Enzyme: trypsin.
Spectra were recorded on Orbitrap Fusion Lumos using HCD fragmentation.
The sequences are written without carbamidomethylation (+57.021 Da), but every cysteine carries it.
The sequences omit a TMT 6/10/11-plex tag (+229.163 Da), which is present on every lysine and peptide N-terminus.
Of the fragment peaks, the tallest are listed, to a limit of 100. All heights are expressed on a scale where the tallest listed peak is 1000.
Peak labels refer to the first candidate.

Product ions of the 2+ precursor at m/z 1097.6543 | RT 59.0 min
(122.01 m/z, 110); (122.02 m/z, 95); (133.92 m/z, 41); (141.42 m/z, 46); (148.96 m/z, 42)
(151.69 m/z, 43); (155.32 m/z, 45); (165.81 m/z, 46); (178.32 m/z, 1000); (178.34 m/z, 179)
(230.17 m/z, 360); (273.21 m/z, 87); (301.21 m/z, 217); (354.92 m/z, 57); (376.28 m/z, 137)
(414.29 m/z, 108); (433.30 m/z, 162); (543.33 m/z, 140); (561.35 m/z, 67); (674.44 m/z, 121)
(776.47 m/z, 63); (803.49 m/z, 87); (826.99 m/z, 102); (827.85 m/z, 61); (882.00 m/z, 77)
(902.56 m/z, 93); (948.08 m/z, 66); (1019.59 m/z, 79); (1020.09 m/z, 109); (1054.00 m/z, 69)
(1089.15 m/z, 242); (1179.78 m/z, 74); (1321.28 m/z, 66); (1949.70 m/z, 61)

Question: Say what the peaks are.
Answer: cleaved tag (230.17), a1 (273.21), b1 (301.21), y1 (376.28), b2 (414.29), y2 (433.30), b3 (543.33), y3 (561.35), y4 (674.44), y5 (803.49), y12-H2O++ (882.00), y6 (902.56), prec-NH3++ (1089.15)

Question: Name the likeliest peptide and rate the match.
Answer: AIETFSGKVELQGK
ID confidence: 0.99

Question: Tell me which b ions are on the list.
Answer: b1, b2 and b3.